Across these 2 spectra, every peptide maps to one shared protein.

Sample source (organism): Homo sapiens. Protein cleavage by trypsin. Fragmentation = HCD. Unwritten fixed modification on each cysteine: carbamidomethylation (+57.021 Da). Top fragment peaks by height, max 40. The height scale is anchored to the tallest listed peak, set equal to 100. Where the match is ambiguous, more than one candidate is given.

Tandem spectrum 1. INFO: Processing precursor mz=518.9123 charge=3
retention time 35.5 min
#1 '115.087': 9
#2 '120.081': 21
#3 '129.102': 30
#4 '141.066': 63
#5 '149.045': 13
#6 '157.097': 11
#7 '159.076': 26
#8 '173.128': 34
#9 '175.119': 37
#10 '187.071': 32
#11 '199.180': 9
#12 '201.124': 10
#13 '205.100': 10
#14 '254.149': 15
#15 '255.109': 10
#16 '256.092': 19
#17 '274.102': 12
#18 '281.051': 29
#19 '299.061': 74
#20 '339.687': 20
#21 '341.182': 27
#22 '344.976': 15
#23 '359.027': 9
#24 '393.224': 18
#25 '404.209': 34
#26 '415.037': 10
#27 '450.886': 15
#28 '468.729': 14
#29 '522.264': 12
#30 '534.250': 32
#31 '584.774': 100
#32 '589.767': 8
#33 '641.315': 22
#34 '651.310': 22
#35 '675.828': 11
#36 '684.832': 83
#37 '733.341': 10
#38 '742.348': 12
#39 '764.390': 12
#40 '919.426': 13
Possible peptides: {"ADSLTMEEREAFR": 0.99}
Annotated peaks: 120.081 -> imm. F, 159.076 -> a2, 173.128 -> int. SL-28, 175.119 -> y1, 187.071 -> b2, 201.124 -> int. SL, 256.092 -> b3-18, 274.102 -> b3, 339.687 -> y5^2, 393.224 -> y3, 404.209 -> y6^2, 468.729 -> y7^2, 522.264 -> y4, 534.250 -> y8^2, 584.774 -> y9^2, 641.315 -> y10^2, 675.828 -> y11-18^2, 684.832 -> y11^2, 733.341 -> y12-18^2, 742.348 -> y12^2, 919.426 -> y7-17

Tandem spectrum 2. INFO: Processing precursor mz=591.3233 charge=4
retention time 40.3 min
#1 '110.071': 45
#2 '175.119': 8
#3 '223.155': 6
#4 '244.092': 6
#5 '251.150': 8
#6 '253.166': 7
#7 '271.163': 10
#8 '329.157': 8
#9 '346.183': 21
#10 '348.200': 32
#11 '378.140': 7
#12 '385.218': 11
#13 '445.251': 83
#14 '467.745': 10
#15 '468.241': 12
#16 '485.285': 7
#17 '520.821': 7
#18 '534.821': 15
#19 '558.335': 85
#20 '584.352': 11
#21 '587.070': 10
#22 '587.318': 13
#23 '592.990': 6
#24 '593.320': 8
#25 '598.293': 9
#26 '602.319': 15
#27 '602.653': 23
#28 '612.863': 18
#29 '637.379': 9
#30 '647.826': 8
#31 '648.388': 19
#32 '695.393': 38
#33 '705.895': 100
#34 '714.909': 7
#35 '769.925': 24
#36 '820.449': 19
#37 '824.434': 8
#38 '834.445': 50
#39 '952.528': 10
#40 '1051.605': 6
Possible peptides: {"LRDRIPFAVVGADQEHLVNGR": 0.99}
Annotated peaks: 110.071 -> imm. H, 175.119 -> y1, 223.155 -> int. HL-28, 244.092 -> int. DQ, 251.150 -> int. HL, 253.166 -> b2-17, 271.163 -> b4^2, 329.157 -> y3-17, 346.183 -> y3, 348.200 -> y6^2, 385.218 -> b3, 445.251 -> y4, 467.745 -> y8-18^2, 468.241 -> y8-17^2, 485.285 -> b8^2, 534.821 -> b9^2, 558.335 -> y5, 584.352 -> b10^2, 587.070 -> prec-17^4, 587.318 -> prec-17^4 isotope, 598.293 -> y11^2, 602.319 -> b16^3, 602.653 -> b16^3 isotope, 612.863 -> b11^2, 637.379 -> b5-17, 647.826 -> y12^2, 648.388 -> b12^2, 695.393 -> y6, 705.895 -> b13^2, 769.925 -> b14^2, 824.434 -> y7, 834.445 -> b15^2, 952.528 -> b8-17, 1051.605 -> b9-17

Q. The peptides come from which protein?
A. Septin-12 (SEPTIN12, Q8IYM1).

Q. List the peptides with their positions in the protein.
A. ADSLTMEEREAFR (196-208), LRDRIPFAVVGADQEHLVNGR (241-261).

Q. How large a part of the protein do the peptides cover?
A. The peptides cover 34 of the 358 residues, i.e. 9%.